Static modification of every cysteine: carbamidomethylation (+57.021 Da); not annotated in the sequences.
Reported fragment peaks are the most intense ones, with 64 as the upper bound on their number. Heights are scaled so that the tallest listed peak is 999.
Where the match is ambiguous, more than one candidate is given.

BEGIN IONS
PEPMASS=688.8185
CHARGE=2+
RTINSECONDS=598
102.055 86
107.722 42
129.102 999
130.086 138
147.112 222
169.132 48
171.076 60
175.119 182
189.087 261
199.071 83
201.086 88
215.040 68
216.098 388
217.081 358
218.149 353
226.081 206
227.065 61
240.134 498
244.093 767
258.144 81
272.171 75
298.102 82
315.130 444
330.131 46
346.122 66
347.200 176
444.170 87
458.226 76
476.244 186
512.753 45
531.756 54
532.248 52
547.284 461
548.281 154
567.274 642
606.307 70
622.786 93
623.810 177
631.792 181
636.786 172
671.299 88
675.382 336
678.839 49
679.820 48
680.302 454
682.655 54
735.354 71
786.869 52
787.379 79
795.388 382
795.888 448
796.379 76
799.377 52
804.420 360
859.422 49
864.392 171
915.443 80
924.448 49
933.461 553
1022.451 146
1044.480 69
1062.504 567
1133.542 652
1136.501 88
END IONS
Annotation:
* 102.06 = imm. E
* 175.12 = y1+
* 201.09 = internal-EA
* 216.10 = a2+
* 226.08 = b2-H2O+
* 227.07 = b2-NH3+
* 240.13 = internal-EK-H2O
* 244.09 = b2+
* 258.14 = internal-EK
* 298.10 = b3-NH3+
* 315.13 = b3+
* 330.13 = internal-EAE
* 347.20 = y3+
* 444.17 = b4+
* 458.23 = y8-H2O++
* 476.24 = y4+
* 531.76 = y9++
* 547.28 = y5+
* 567.27 = y10++
* 622.79 = y11-H2O++
* 631.79 = y11++
* 675.38 = y6+
* 680.30 = p-NH3++
* 804.42 = y7+
* 915.44 = y8-H2O+
* 933.46 = y8+
* 1062.50 = y9+
* 1133.54 = y10+
Interpretation: NEAEEEKAETAR
Match confidence: 0.99
Competing matches: none close
Modified residues: none
Elemental formula: C54H89N17O25
Monoisotopic mass: 1375.6216 Da
Precursor mass error: +0.7 ppm
Explained intensity: 59%
Bonds covered: 10 of 11
Protein match: T-complex protein 1 subunit beta (A0A7M7LNN9)
Organism: Nasonia vitripennis
Neutral mass: 1375.622 Da
Order taken from the database: T10-A11
Another precursor seems to contribute: SEEKPVEKNGTEETSAEAK, charge 3, m/z 688.33; its peaks: y1+ 147.11, b2+ 217.08, y2+ 218.15, b3+ 346.12, y6+ 606.31, y7+ 735.35, b7+ 799.38, y8+ 864.39, y11+ 1136.50

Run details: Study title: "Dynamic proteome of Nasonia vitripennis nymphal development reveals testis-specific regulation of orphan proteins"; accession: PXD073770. Sample: Nasonia vitripennis. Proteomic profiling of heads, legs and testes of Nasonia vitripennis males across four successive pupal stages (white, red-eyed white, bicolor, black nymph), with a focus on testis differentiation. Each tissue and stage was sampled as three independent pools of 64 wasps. The digestion used trypsin. Mass spectrometer: Q Exactive HF.